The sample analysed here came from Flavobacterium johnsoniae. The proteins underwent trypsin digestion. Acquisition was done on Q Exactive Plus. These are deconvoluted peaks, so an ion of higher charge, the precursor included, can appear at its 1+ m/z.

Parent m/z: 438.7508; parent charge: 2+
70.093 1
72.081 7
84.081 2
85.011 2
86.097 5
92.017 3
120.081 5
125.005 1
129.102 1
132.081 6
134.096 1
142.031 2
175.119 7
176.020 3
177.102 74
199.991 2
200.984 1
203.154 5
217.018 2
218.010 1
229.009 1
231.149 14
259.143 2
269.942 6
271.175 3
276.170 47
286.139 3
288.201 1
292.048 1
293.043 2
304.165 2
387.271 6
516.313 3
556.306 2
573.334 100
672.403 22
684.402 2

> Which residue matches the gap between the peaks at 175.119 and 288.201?
The step is 113.082; leucine or isoleucine (L/I) has residue mass 113.084 and matches it.

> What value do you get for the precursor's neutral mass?
Neutral mass = 2 × (m/z − 1.00728) = 875.487 Da.

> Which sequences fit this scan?
GVFGDILR, probability 0.85; GFVGDILR, probability 0.05
Two adjacent residues could be the other way round.

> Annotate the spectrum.
573.334	y5
276.170	a3
72.081	Imm-V
175.119	y1
120.081	Imm-F
86.097	Imm-L/I
286.139	GDI internal
271.175	y2-NH3
516.313	y4
304.165	b3
556.306	y5-NH3
288.201	y2
129.102	a2